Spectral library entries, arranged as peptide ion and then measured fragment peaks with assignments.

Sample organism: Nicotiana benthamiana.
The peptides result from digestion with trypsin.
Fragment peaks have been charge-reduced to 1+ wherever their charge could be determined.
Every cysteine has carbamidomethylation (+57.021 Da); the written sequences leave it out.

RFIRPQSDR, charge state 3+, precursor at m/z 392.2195
productMz 110.071 ab 1
productMz 112.087 ab 5 annotation immonium R-NH3
productMz 115.087 ab 3
productMz 116.071 ab 1
productMz 120.081 ab 1 annotation immonium F
productMz 129.102 ab 2
productMz 136.076 ab 2
productMz 140.082 ab 2
productMz 149.023 ab 8
productMz 157.108 ab 2 annotation y1-H2O
productMz 158.092 ab 1 annotation y1-NH3
productMz 167.034 ab 1
productMz 175.119 ab 14 annotation y1
productMz 195.136 ab 2
productMz 214.360 ab 1
productMz 217.133 ab 1
productMz 226.118 ab 1
productMz 253.166 ab 1
productMz 304.176 ab 3 annotation b2
productMz 377.177 ab 4 annotation y3
productMz 384.211 ab 3
productMz 389.266 ab 2 annotation a3
productMz 417.260 ab 4 annotation b3
productMz 434.287 ab 1
productMz 488.210 ab 2 annotation y4-NH3
productMz 505.236 ab 2 annotation y4
productMz 509.283 ab 1
productMz 531.340 ab 1
productMz 556.335 ab 5 annotation b4-NH3
productMz 567.251 ab 2
productMz 573.361 ab 4 annotation b4
productMz 584.278 ab 1 annotation y5-H2O
productMz 585.262 ab 2 annotation y5-NH3
productMz 602.289 ab 12 annotation y5
productMz 653.388 ab 1 annotation b5-NH3
productMz 741.364 ab 1 annotation y6-NH3
productMz 871.474 ab 3 annotation y7
productMz 928.546 ab 2
productMz 941.482 ab 1
productMz 983.504 ab 2 annotation b8-NH3
productMz 1000.532 ab 11 annotation b8
productMz 1018.541 ab 18 annotation y8
productMz 1028.526 ab 1
productMz 1098.568 ab 2
productMz 1115.594 ab 13
productMz 1157.616 ab 16
productMz 1174.642 ab 100 annotation precursor
ID confidence: 0.99

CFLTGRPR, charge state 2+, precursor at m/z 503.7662
productMz 110.072 ab 3
productMz 112.087 ab 4 annotation immonium R-NH3
productMz 120.081 ab 4 annotation immonium F
productMz 133.043 ab 10 annotation a1
productMz 136.076 ab 1
productMz 157.108 ab 1 annotation y1-H2O
productMz 175.119 ab 8 annotation y1
productMz 189.102 ab 5
productMz 212.139 ab 1
productMz 214.901 ab 4
productMz 215.139 ab 1 annotation int(LT)
productMz 217.097 ab 4
productMz 235.090 ab 2
productMz 254.160 ab 1 annotation y2-H2O
productMz 255.145 ab 2 annotation y2-NH3
productMz 263.085 ab 5
productMz 272.171 ab 13 annotation y2
productMz 280.111 ab 50 annotation a2
productMz 308.106 ab 22 annotation b2
productMz 329.192 ab 1
productMz 350.216 ab 2 annotation y6++
productMz 421.190 ab 7 annotation b3
productMz 430.240 ab 2
productMz 458.261 ab 2
productMz 458.763 ab 4
productMz 468.268 ab 9 annotation y4-NH3
productMz 485.294 ab 5 annotation y4
productMz 486.247 ab 1
productMz 526.309 ab 2
productMz 543.321 ab 6
productMz 569.315 ab 26 annotation y5-NH3
productMz 586.342 ab 17 annotation y5
productMz 639.394 ab 2
productMz 657.405 ab 2
productMz 664.388 ab 1
productMz 681.415 ab 1 annotation y6-H2O
productMz 682.399 ab 22 annotation y6-NH3
productMz 699.426 ab 13 annotation y6
productMz 735.362 ab 5 annotation b6
productMz 829.467 ab 4 annotation y7-NH3
productMz 832.412 ab 2 annotation b7
productMz 846.495 ab 4 annotation y7
productMz 850.424 ab 7
productMz 868.440 ab 1
productMz 989.496 ab 6
productMz 1006.524 ab 100 annotation precursor
ID confidence: 0.99

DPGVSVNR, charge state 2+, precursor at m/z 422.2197
productMz 101.071 ab 4
productMz 101.107 ab 2
productMz 102.055 ab 4
productMz 110.071 ab 5
productMz 112.087 ab 3 annotation immonium R-NH3
productMz 117.102 ab 4
productMz 120.081 ab 2
productMz 127.087 ab 2 annotation int(PG-CO)
productMz 129.102 ab 46 annotation int(GV-CO)
productMz 130.086 ab 10
productMz 136.076 ab 4
productMz 141.102 ab 4
productMz 143.118 ab 2
productMz 145.061 ab 2
productMz 147.113 ab 15
productMz 155.082 ab 7 annotation int(PG)
productMz 157.097 ab 5 annotation int(GV)
productMz 157.134 ab 3
productMz 158.092 ab 4 annotation y1-NH3
productMz 159.077 ab 5
productMz 167.082 ab 4
productMz 169.097 ab 2
productMz 169.134 ab 2
productMz 175.119 ab 25 annotation y1
productMz 183.149 ab 3
productMz 185.092 ab 37 annotation a2
productMz 187.071 ab 2
productMz 195.077 ab 4 annotation b2-H2O
productMz 197.129 ab 2
productMz 200.140 ab 2
productMz 201.124 ab 2
productMz 204.134 ab 4
productMz 211.108 ab 2
productMz 213.087 ab 25 annotation b2
productMz 215.139 ab 8
productMz 218.150 ab 4
productMz 226.155 ab 2
productMz 228.134 ab 3
productMz 235.039 ab 3
productMz 237.037 ab 5
productMz 243.134 ab 5
productMz 244.166 ab 2
productMz 252.098 ab 8 annotation b3-H2O
productMz 264.134 ab 4
productMz 270.108 ab 39 annotation b3
productMz 272.136 ab 5 annotation y2-NH3
productMz 289.162 ab 4 annotation y2
productMz 291.677 ab 10
productMz 303.178 ab 3
productMz 307.140 ab 3
productMz 315.185 ab 5
productMz 323.169 ab 3
productMz 341.182 ab 13 annotation a4
productMz 355.170 ab 2
productMz 364.227 ab 3
productMz 369.177 ab 5 annotation b4
productMz 373.155 ab 2
productMz 374.691 ab 2
productMz 377.198 ab 10
productMz 382.195 ab 4
productMz 388.230 ab 10 annotation y3
productMz 412.729 ab 3
productMz 426.245 ab 7
productMz 458.232 ab 3 annotation y4-NH3
productMz 472.287 ab 2
productMz 473.284 ab 2
productMz 475.262 ab 100 annotation y4
productMz 517.311 ab 3
productMz 519.267 ab 8
productMz 529.300 ab 7
productMz 540.350 ab 3
productMz 543.327 ab 2
productMz 570.332 ab 3
productMz 574.331 ab 27 annotation y5
productMz 600.336 ab 9
productMz 606.300 ab 2
productMz 616.367 ab 12
productMz 617.247 ab 2
productMz 617.317 ab 4
productMz 629.366 ab 2
productMz 630.301 ab 5
productMz 631.352 ab 78 annotation y6
productMz 641.341 ab 2
productMz 647.325 ab 8
productMz 657.369 ab 2
productMz 659.352 ab 2
productMz 671.384 ab 7
productMz 696.366 ab 2
productMz 706.353 ab 2
productMz 715.435 ab 12
productMz 728.405 ab 44 annotation y7
productMz 729.387 ab 4
productMz 738.390 ab 10
productMz 772.425 ab 4
productMz 780.411 ab 63
productMz 780.482 ab 2
productMz 808.395 ab 9
productMz 825.427 ab 4
productMz 826.501 ab 6
productMz 843.512 ab 77
ID confidence: 0.99

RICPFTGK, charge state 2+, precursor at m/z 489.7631
productMz 101.071 ab 4
productMz 101.108 ab 4 annotation immonium K
productMz 102.055 ab 8
productMz 110.072 ab 7
productMz 112.087 ab 5 annotation immonium R-NH3
productMz 113.071 ab 3
productMz 115.087 ab 3
productMz 116.071 ab 2
productMz 120.081 ab 23 annotation immonium F
productMz 129.066 ab 3
productMz 129.102 ab 85 annotation y1-H2O
productMz 130.086 ab 42 annotation y1-NH3
productMz 131.082 ab 3 annotation int(TG-CO)
productMz 136.076 ab 15
productMz 138.055 ab 4
productMz 141.066 ab 2 annotation int(TG-H2O)
productMz 141.102 ab 5
productMz 147.113 ab 47 annotation y1
productMz 155.081 ab 4
productMz 157.108 ab 4
productMz 158.092 ab 3
productMz 159.076 ab 5 annotation int(TG)
productMz 159.091 ab 4
productMz 169.097 ab 3
productMz 171.113 ab 6
productMz 175.119 ab 12
productMz 183.149 ab 3
productMz 186.124 ab 24 annotation y2-H2O
productMz 187.071 ab 2
productMz 187.108 ab 6 annotation y2-NH3
productMz 189.087 ab 2
productMz 201.123 ab 2
productMz 204.134 ab 67 annotation y2
productMz 212.977 ab 4
productMz 212.985 ab 21
productMz 212.991 ab 4
productMz 212.997 ab 5
productMz 213.002 ab 6
productMz 213.007 ab 5
productMz 215.615 ab 3
productMz 217.133 ab 7 annotation int(PF-CO)
productMz 223.107 ab 2
productMz 225.171 ab 3
productMz 232.140 ab 2
productMz 240.134 ab 2
productMz 242.197 ab 4 annotation a2
productMz 244.092 ab 2
productMz 245.129 ab 2 annotation int(PF)
productMz 247.107 ab 5
productMz 270.192 ab 5 annotation b2
productMz 276.134 ab 4
productMz 287.002 ab 3
productMz 305.182 ab 33 annotation y3
productMz 328.165 ab 4 annotation int(PFT-H2O)
productMz 333.192 ab 2
productMz 339.214 ab 5
productMz 343.208 ab 4
productMz 346.176 ab 2 annotation int(PFT)
productMz 402.228 ab 3 annotation a3
productMz 403.230 ab 4
productMz 413.195 ab 3 annotation b3-NH3
productMz 430.223 ab 74 annotation b3
productMz 452.250 ab 5 annotation y4
productMz 480.757 ab 8 annotation precursor-H2O++
productMz 527.275 ab 4 annotation b4
productMz 531.292 ab 3 annotation y5-H2O
productMz 545.304 ab 4
productMz 549.304 ab 12 annotation y5
productMz 589.309 ab 4
productMz 629.322 ab 4
productMz 630.284 ab 3
productMz 631.287 ab 6
productMz 646.349 ab 48 annotation a5
productMz 657.318 ab 3 annotation b5-NH3
productMz 662.280 ab 2
productMz 674.344 ab 48 annotation b5
productMz 701.322 ab 3
productMz 702.324 ab 7
productMz 702.398 ab 3
productMz 709.334 ab 4 annotation y6
productMz 718.350 ab 3
productMz 721.366 ab 3
productMz 730.370 ab 4
productMz 731.366 ab 19
productMz 731.401 ab 3
productMz 747.397 ab 26 annotation a6
productMz 757.380 ab 12 annotation b6-H2O
productMz 775.391 ab 40 annotation b6
productMz 780.399 ab 9
productMz 788.388 ab 9
productMz 789.429 ab 5
productMz 804.419 ab 17 annotation a7
productMz 814.399 ab 4 annotation b7-H2O
productMz 832.414 ab 36 annotation b7
productMz 849.440 ab 3
productMz 850.423 ab 18
productMz 881.448 ab 7
productMz 942.493 ab 2
productMz 961.491 ab 6
productMz 978.518 ab 100 annotation precursor
ID confidence: 0.99